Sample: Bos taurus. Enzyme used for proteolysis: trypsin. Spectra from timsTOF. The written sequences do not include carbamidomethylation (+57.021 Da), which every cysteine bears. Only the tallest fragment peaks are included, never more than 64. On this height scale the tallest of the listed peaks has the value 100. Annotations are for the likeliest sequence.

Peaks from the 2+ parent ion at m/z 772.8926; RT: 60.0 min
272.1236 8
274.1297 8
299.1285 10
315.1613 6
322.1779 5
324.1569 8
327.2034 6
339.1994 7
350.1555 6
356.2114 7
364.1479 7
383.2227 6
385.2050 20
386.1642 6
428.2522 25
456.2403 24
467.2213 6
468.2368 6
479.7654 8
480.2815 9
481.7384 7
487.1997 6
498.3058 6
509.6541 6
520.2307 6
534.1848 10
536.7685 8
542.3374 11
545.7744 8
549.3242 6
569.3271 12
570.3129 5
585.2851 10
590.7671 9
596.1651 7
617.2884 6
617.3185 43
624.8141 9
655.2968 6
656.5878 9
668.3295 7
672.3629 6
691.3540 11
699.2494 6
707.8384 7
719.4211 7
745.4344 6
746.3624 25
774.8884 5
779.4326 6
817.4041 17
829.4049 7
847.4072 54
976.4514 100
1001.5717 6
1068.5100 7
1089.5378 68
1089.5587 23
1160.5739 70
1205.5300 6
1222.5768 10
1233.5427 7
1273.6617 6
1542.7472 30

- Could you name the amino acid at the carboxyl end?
  R = arginine.

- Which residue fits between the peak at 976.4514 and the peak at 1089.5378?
  Observed 113.0864, residue mass 113.0841, matched to leucine or isoleucine (L/I).

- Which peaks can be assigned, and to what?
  {"y_5": 617.3185, "y_6 +E": 746.3624, "y_7 +T": 847.4072, "y_8 +E": 976.4514, "y_9 +I": 1089.5378, "y_10 +A": 1160.5739, "y_11 +L": 1273.6617, "b_3 +AEA": 272.1236, "b_4 +L": 385.2050, "b_5 +A": 456.2403, "b_6 +I": 569.3271, "y_7-H2O": 829.4049, "y_9-NH3^2": 536.7685}

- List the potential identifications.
  AEALAIETEAELER - confident

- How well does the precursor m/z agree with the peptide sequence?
  Theoretical m/z = 772.8938, thus error = -1.5 ppm.

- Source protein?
  Major vault protein (MVP, Q3SYU9), residues 748 to 761.

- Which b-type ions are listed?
  b3, b4, b5 and b6.